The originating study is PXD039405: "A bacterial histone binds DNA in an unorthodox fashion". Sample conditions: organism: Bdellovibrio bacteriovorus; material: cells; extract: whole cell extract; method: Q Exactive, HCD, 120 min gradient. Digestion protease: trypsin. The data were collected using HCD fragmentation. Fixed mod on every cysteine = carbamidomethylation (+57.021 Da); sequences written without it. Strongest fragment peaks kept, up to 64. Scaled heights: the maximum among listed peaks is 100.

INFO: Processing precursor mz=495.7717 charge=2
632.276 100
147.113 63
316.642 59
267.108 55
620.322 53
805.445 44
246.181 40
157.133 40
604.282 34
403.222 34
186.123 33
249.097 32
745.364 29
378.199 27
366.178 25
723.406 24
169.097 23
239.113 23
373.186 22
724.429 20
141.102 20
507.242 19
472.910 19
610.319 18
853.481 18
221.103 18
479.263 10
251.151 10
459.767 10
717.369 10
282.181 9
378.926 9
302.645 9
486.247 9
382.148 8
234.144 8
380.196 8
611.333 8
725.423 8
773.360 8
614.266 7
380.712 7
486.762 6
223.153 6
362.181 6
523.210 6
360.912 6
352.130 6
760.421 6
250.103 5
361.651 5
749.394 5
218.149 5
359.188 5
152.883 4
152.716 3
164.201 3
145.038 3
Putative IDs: {"HEIDHIVK": "99%"}
Molecular formula: C44H71N13O13 | Calculated monoisotopic mass: 989.5294 Da | Mass error: -0.6 ppm | Explained intensity: 53% | Bonds covered: 6 of 7 | Taxon: Bdellovibrio bacteriovorus | Neutral mass: 989.529 Da
Fragment matches: 147.113 y1 | 223.153 int HI-CO | 239.113 a2 | 246.181 y2 | 249.097 b2-H2O | 251.151 int HI | 267.108 b2 | 316.642 b5++ | 362.181 b3-H2O | 366.178 int IDH | 373.186 b6++ | 380.196 b3 | 479.263 int IDHI | 486.762 precursor-H2O++ | 604.282 a5 | 614.266 b5-H2O | 632.276 b5 | 717.369 a6 | 724.429 y6 | 745.364 b6 | 853.481 y7